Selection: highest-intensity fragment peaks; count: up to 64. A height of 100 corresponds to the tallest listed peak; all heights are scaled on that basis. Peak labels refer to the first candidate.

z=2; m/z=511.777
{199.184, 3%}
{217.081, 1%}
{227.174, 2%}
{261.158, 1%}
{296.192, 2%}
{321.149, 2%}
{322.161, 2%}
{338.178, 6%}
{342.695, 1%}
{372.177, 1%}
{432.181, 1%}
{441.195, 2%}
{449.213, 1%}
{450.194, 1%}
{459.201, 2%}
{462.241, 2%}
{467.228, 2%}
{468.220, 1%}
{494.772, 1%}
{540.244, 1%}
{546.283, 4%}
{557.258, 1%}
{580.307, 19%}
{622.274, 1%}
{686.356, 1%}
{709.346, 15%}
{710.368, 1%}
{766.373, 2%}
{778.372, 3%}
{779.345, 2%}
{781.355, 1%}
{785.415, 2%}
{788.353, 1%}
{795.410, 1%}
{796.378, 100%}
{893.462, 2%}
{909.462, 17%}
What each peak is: int(SE) (217.08); b2 (227.17); b3-H2O (296.19); y2 (338.18); y3-H2O (449.21); y3-NH3 (450.19); y4 (580.31); y5 (709.35); y6-H2O (778.37); y6-NH3 (779.35); y6 (796.38); y7 (909.46)
Call: LISEIEYR (very high)
Elemental formula: C46H75N11O15; Monoisotopic mass: 1021.5444 Da; Explained intensity: 81%; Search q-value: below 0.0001; Protein match: Palladin (PALLD, Q8WX93); Protein positions: 968-975; Residues the ladder does not order: I5-E6, Y7-R8

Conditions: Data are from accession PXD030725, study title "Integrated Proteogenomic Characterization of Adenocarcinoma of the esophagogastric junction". Sample organism: Homo sapiens. Sample conditions: material: esophagogastric junction tissue. The protease used was trypsin. MS used: autoflex.